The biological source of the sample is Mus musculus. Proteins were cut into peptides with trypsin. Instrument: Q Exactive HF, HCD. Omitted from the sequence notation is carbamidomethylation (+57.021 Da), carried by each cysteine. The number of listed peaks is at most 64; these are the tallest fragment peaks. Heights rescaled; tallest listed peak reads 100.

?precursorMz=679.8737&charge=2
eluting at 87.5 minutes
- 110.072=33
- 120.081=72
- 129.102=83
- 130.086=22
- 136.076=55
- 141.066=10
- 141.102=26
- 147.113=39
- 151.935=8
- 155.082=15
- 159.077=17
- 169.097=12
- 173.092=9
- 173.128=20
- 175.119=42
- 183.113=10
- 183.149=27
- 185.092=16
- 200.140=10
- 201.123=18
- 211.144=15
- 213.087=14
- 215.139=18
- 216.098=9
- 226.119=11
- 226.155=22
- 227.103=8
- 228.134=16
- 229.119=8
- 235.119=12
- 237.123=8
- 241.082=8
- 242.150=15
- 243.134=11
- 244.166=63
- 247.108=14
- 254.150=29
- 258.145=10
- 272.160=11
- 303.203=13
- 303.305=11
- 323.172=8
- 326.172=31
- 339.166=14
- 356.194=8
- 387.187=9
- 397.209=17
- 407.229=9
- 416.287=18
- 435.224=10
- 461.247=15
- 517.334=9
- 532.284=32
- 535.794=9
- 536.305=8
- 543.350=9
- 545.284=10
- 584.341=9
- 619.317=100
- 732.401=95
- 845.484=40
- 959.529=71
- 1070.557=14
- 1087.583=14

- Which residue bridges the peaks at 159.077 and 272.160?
  Between the peaks lies a gap of 113.083, matching leucine or isoleucine (L/I), for which the residue mass is 113.084.

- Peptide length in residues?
  13 residues in total.

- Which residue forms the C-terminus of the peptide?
  R (arginine).

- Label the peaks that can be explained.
  175.119 [y(1) +R], 461.247 [y(4) +SQA], 532.284 [y(5) +A], 619.317 [y(6) +S], 732.401 [y(7) +L], 845.484 [y(8) +L], 959.529 [y(9) +N], 1087.583 [y(10) +Q], 159.077 [b(2) +AS], 272.160 [b(3) +L], 1070.557 [y(10)-NH3], 141.066 [b(2)-H2O], 254.150 [b(3)-H2O], 244.166 [a(3)], 356.194 [internal LQN]

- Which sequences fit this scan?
  ASLQNLLSASQAR
How sure: 99%
Runners-up: -

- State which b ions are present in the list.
  b2 and b3.

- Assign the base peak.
  What appears at m/z 619.317 is y(6), namely the last 6 residues (SASQAR), charge 1+.

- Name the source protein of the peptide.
  Fumarylacetoacetase (Fah, P35505), residues 83 to 95.